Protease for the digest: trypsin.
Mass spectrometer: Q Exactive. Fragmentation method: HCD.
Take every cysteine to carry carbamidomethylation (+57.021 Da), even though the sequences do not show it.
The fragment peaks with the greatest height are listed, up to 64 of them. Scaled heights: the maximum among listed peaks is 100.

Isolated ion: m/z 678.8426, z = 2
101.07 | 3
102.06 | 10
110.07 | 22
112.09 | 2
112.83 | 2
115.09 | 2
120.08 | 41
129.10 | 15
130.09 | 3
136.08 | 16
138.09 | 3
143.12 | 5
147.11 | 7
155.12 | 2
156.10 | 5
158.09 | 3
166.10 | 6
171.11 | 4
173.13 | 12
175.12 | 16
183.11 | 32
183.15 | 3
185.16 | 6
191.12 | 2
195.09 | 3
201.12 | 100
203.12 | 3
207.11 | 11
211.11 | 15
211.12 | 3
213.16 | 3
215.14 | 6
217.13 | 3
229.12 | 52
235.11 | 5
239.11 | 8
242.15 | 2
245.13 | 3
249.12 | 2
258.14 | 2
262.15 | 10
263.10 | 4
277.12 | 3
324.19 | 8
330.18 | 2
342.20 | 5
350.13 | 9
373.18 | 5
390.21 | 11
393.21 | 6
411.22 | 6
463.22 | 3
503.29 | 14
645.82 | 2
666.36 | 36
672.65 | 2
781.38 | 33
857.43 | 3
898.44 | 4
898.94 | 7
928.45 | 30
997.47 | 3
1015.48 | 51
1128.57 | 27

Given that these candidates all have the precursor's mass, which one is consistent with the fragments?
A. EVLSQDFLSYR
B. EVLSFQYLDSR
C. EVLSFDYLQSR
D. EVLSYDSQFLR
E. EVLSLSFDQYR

The answer is C.

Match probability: 99%
Assigned peaks: a2 = 201.12, b2 = 229.12, y8 = 1015.48, immonium F = 120.08, y5 = 666.36, y6 = 781.38, y7 = 928.45, y9 = 1128.57, immonium Y = 136.08, y1 = 175.12, b2-18 = 211.11, y4 = 503.29, y3 = 390.21, internal-SF-28 = 207.11, y2 = 262.15, a1 = 102.06, internal-SFD = 350.13, b3-18 = 324.19, internal-VL-28 = 185.16, b4-18 = 411.22, internal-SF = 235.11, b3 = 342.20, y3-17 = 373.18, internal-FD = 263.10, immonium Q = 101.07, y1-17 = 158.09, internal-LSFD = 463.22, internal-VL = 213.16, y8-18 = 997.47, y2-17 = 245.13, immonium R-17 = 112.09, internal-LQ = 242.15